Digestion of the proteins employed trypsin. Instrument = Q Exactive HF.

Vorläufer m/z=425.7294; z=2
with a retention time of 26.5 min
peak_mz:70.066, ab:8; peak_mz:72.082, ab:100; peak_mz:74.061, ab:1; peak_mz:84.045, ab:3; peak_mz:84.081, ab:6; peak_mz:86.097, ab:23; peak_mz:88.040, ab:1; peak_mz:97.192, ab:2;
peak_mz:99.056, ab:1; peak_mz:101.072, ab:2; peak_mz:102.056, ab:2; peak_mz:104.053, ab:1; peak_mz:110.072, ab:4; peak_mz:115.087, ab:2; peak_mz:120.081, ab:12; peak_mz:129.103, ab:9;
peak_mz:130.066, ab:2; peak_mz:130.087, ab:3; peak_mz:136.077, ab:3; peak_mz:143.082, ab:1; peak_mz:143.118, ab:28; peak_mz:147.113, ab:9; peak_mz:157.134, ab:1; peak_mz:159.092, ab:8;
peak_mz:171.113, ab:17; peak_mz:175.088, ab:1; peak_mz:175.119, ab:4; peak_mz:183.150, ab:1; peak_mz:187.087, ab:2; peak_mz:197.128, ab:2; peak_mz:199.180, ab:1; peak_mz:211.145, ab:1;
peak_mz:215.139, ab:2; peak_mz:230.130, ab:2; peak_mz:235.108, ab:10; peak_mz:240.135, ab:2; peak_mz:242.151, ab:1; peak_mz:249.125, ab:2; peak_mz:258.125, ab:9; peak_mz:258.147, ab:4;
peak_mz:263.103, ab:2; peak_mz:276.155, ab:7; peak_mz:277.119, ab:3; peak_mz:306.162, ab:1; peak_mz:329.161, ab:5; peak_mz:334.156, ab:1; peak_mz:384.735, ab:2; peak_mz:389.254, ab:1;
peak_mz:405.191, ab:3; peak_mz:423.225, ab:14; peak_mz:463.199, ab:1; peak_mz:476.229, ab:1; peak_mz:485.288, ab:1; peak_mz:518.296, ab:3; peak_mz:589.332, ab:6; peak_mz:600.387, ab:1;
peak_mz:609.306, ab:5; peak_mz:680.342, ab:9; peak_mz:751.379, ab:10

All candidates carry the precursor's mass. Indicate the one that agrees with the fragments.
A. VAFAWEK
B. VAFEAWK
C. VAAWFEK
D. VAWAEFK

The answer is C. Counting the matched b and y ions gives 5 for A, 4 for B, 8 for C and 5 for D.

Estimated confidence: almost certain, 99%
Annotated peaks:
y1: 147.113
y2: 276.155
y3: 423.225
y4: 609.306
y5: 680.342
y6: 751.379
b2: 171.113
b3: 242.151
y1-H2O: 129.103
y1-NH3: 130.087
y2-H2O: 258.147
a2: 143.118
internal AA-CO: 115.087
internal AA: 143.082
internal AW-CO: 230.130
internal FE-CO: 249.125
internal AW: 258.125
internal FE: 277.119
internal WF-CO: 306.162
internal AAW: 329.161
internal WF: 334.156
internal AWF: 405.191
internal WFE: 463.199
internal AAWF: 476.229
immonium V: 72.082
immonium E-H2O: 84.045
immonium K-NH3: 84.081
immonium E: 102.056
immonium F: 120.081
immonium W: 159.092